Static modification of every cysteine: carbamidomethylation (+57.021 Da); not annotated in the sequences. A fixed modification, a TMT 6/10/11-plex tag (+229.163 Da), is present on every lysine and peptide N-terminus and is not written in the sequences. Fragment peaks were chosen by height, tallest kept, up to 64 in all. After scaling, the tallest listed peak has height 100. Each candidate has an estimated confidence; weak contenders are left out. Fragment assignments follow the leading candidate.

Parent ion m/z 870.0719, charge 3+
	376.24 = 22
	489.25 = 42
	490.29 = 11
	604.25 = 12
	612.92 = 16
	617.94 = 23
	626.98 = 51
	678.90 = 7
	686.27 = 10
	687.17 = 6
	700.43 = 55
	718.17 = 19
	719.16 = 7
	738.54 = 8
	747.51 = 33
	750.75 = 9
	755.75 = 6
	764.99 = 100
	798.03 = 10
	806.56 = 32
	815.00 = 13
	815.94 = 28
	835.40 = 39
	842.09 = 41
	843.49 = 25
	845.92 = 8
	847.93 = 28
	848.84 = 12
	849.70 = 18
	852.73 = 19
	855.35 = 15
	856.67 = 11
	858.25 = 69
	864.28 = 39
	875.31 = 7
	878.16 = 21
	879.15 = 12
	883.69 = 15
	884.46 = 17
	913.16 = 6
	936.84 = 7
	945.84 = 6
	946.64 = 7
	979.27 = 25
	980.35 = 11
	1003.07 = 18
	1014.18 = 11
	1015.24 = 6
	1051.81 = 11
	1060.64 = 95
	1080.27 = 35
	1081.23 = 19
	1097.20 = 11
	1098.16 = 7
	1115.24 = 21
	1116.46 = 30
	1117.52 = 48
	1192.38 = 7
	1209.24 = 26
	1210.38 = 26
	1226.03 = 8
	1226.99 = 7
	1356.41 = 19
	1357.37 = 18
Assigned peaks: 376.24 = y1 | 489.25 = y2 | 490.29 = y2 13C | 604.25 = y3 | 626.98 = b9++ | 678.90 = y9++ | 700.43 = b10++ | 718.17 = y4 | 719.16 = y4 13C | 747.51 = y10++ | 755.75 = b11-H2O++ | 764.99 = b11++ | 798.03 = y11++ | 815.00 = b12++ | 842.09 = b5 | 856.67 = b13-H2O++ | 864.28 = precursor-H2O+++ | 878.16 = y5 | 879.15 = y5 13C | 883.69 = y13++ | 913.16 = b6 | 936.84 = b14-H2O++ | 945.84 = b14++ | 979.27 = y6 | 980.35 = y6 13C | 1003.07 = b15++ | 1014.18 = b7 | 1015.24 = b7 13C | 1060.64 = b16++ | 1080.27 = y7 | 1081.23 = y7 13C | 1097.20 = b8-H2O | 1098.16 = b8-H2O 13C | 1115.24 = b8 | 1192.38 = y8-NH3 | 1209.24 = y8 | 1356.41 = y9 | 1357.37 = y9 13C
Proposed peptides: {"SCSYDATTHFETTCNDIK": "near certain"}
Elemental formula: C104[13C]8H172N26[15N]2O39S2 | Explained intensity: 63% | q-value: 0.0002 | Protein's organism: Mus musculus | Observed mass: 2607.194 Da | Termini: one end was not made by the enzyme | Order not shown by the fragments: S1-D5

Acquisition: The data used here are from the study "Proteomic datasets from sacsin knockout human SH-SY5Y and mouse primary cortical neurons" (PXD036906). The biological material was derived from Mus musculus. Protease: trypsin. MS2 fragmentation method: CID. Fragments were measured at unit resolution, so match them within 0.5 m/z.